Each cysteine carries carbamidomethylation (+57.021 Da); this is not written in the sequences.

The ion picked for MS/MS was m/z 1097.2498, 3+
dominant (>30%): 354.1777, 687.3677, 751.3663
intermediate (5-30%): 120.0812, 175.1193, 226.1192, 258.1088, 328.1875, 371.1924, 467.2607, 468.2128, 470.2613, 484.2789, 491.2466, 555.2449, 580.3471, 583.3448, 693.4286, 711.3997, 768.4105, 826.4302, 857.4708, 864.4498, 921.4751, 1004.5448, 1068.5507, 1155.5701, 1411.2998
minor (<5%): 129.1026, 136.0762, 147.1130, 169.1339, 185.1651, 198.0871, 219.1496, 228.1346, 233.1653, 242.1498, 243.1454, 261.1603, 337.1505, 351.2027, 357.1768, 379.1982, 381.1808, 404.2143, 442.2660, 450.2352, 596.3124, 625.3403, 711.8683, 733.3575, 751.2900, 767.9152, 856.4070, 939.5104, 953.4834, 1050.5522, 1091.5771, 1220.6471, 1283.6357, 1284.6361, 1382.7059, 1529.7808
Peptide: LVDAALQDLEPQQLLLFVQSFGIPVSSM[Oxidation]SK
Assignment confidence: firm, 99%
Also possible: none found
PTMs: oxidation on M28 | Precursor mass error: -1.2 ppm | Explained intensity: 86% | Cleavages seen: 18 of 29 | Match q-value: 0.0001 | Neutral mass: 3288.728 Da | Residues whose order the peaks leave open: L1-D3, P11-L16, S20-F21, P24-V25, M28-S29
Fragment annotation:
mz,ion
120.0812,F immonium
129.1026,y1-H2O
147.1130,y1
185.1651,a2
226.1192,internal-PQ
228.1346,internal-VQ
233.1653,internal-LF-CO
242.1498,internal-LQ
258.1088,internal-DAA
261.1603,internal-LF
328.1875,b3
354.1777,internal-PQQ
357.1768,internal-LQD
371.1924,internal-DAAL
381.1808,y3
404.2143,y4-CH4SO
442.2660,a5
467.2607,internal-PQQL
468.2128,y4
470.2613,b5
491.2466,y5-CH4SO
555.2449,y5
580.3471,internal-PQQLL
583.3448,b6
687.3677,y7-CH4SO
693.4286,internal-PQQLLL
711.3997,b7
733.3575,y7-H2O
751.3663,y7
826.4302,b8
857.4708,y9-CH4SO
864.4498,y8
921.4751,y9
939.5104,b9
1004.5448,y10-CH4SO
1050.5522,b10-H2O
1068.5507,b10
1091.5771,precursor-NH3³⁺
1155.5701,y11
1283.6357,y12
1284.6361,y12+i
1382.7059,y13
1529.7808,y14

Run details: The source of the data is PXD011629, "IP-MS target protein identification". Monoclonal antibodies were used to immunoprecipitate their target proteins from cell culture extracts, maize or zebrafish tissue lysates. The specific bands, identified by comparison with a negative antibody control on SDS-PAGE and Western blot, were excised and analysed by LC-MS/MS to identify the antigen. Sample conditions: material: SDS-PAGE gel band of immunoprecipitate; treatment: immunoprecipitation with monoclonal antibody; extract: antibody pull-down, in-gel digest. Enzymatic digestion was performed using trypsin. The technique used to fragment the peptides was HCD.